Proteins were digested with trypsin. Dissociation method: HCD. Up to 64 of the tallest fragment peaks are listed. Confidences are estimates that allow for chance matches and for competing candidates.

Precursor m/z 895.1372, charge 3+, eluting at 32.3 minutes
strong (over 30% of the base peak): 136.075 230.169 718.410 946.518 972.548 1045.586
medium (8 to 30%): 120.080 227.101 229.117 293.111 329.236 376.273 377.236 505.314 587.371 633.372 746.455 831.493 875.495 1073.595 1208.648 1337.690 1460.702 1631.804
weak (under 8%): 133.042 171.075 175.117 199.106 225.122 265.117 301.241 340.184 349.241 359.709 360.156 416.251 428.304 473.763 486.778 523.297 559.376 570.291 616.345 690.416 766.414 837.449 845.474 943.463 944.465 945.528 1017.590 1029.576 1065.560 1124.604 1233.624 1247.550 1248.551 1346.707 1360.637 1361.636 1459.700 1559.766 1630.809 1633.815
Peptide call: (tmt)-FPLMLDVYELC(cam)TPELQEK(tmt) (prob. 99%)
Modifications: a TMT 6/10/11-plex tag on the N-terminus, carbamidomethylation on C11 and a TMT 6/10/11-plex tag on K18
Molecular formula: C117[13C]8H197N23[15N]2O35S2
Theoretical neutral mass: 2682.4054 Da
Precursor mass error: -5.8 ppm
Bonds covered: 16 of 17
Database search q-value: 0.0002
Order not fixed by the main ion series: P2-L3
Assigned peaks:
120.080	imm F
133.042	imm C(cam)
136.075	imm Y
199.106	int TP
227.101	int PE
229.117	int LD
230.169	whole tag
265.117	int YE-CO
293.111	int YE
340.184	int PEL
349.241	a1+
360.156	int MLD
376.273	y1+
377.236	b1+
486.778	y6++
505.314	y2+
559.376	a3+
570.291	int PLMLD
587.371	b3+
616.345	y3-NH3+
633.372	y3+
690.416	a4+
718.410	b4+
746.455	y4+
831.493	b5+
875.495	y5+
946.518	b6+
972.548	y6+
1017.590	a7+
1045.586	b7+
1073.595	y7+
1208.648	b8+
1233.624	y8+
1337.690	b9+
1346.707	y9+